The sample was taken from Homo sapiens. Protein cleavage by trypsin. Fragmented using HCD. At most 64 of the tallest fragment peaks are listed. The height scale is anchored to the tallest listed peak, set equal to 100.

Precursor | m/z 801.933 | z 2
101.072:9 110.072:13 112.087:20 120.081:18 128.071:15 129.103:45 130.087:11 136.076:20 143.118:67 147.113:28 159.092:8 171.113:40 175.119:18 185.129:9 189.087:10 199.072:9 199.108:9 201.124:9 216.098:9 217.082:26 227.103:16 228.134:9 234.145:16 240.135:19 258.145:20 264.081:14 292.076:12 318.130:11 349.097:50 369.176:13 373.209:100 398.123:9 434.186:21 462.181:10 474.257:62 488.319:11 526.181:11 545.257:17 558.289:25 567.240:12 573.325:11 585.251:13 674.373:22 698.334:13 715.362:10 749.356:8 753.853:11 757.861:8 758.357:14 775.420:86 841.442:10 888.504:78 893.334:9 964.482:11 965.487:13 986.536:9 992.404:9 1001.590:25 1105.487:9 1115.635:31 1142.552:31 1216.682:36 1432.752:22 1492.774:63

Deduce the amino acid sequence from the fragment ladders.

Precursor m/z = 801.933, charge = 2+, neutral mass = 1601.851 Da.

y ladder (C-terminus first), start = water + proton (19.018):
y1 147.113: +128.095 = K
y3 373.209: +226.096 = a gap that could be E + P
y4 474.257: +101.048 = T
y5 573.325: +99.068 = V
y6 674.373: +101.048 = T
y7 775.420: +101.047 = T
y8 888.504: +113.084 = L/I
y9 1001.590: +113.086 = L/I
y10 1115.635: +114.045 = N
y11 1216.682: +101.047 = T
y13 1432.752: +216.070 = a gap that could be D + T, or E + S
Step from the final y ion to the whole peptide (MH+): 170.11 = a gap that could be A + V, or G + L/I

Series: b; read from: N-terminus; start: a proton (1.007):
b2 171.113: +170.106 = a gap that could be A + V, or G + L/I
b3 258.145: +87.032 = S
b? 715.362: +457.217 = a gap, not read here

Given the precursor mass, the b ion at 258.145 and the y ion at 1216.682 break bonds that are 129.04 apart: maybe E

Sequence with mass gaps: [170.106 Da]S[129.04 Da]TNLLTTVT[226.096 Da]K. Any L could be I.

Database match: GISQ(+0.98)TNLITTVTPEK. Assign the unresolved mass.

- GI: calculated 170.106, observed 170.106
- Q(+0.98): calculated 129.043, observed 129.04
- PE: calculated 226.095, observed 226.096
Total: 1601.851 Da calculated, 1601.851 Da from the precursor.

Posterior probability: 0.99
Fragment ions:
* 129.103 = y1-H2O
* 130.087 = y1-NH3
* 143.118 = a2
* 147.113 = y1
* 171.113 = b2
* 189.087 = SQ(+0.98)-CO internal
* 199.072 = SQ(+0.98)-H2O internal
* 199.108 = TP internal
* 201.124 = IS internal
* 216.098 = TN internal
* 217.082 = SQ(+0.98) internal
* 227.103 = PE internal
* 228.134 = NL internal
* 240.135 = b3-H2O
* 258.145 = b3
* 318.130 = SQ(+0.98)T internal
* 369.176 = b4-H2O
* 373.209 = y3
* 474.257 = y4
* 573.325 = y5
* 585.251 = b6-NH3
* 674.373 = y6
* 698.334 = b7-NH3
* 715.362 = b7
* 775.420 = y7
* 888.504 = y8
* 1001.590 = y9
* 1115.635 = y10
* 1216.682 = y11
* 1432.752 = y13